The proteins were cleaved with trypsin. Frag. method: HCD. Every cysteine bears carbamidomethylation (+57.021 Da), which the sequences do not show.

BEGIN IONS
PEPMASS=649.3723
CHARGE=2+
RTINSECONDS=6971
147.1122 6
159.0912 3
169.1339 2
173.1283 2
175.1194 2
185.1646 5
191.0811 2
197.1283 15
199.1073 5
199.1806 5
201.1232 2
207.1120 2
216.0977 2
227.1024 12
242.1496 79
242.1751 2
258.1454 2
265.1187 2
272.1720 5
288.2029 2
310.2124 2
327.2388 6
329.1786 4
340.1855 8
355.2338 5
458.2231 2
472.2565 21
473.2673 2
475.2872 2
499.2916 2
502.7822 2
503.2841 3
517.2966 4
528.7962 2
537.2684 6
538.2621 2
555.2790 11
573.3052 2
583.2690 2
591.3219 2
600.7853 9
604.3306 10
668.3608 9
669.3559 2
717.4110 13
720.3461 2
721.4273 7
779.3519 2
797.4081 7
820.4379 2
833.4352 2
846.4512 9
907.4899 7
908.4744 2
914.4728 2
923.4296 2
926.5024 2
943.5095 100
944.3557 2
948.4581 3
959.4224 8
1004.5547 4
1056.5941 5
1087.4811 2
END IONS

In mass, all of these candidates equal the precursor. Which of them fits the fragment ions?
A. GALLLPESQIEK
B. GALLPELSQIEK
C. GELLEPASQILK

Answer: B, GALLPELSQIEK. Matched fragment ions of the b and y series: 9 for A, 11 for B and 2 for C.

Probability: 99%
Explained peaks: 147.11: y1, 517.30: y4, 604.33: y5, 717.41: y6, 846.45: y7, 943.51: y8, 472.26: y8^2+, 1056.59: y9, 528.80: y9^2+, 242.15: b3, 355.23: b4, 258.15: y2-H2O, 499.29: y4-H2O, 327.24: a4, 173.13: internal LS-CO, 199.11: internal PE-CO, 201.12: internal LS, 216.10: internal SQ, 227.10: internal PE, 329.18: internal LSQ, 340.19: internal LPE, 458.22: internal ELSQ, 555.28: internal PELSQ, 668.36: internal PELSQI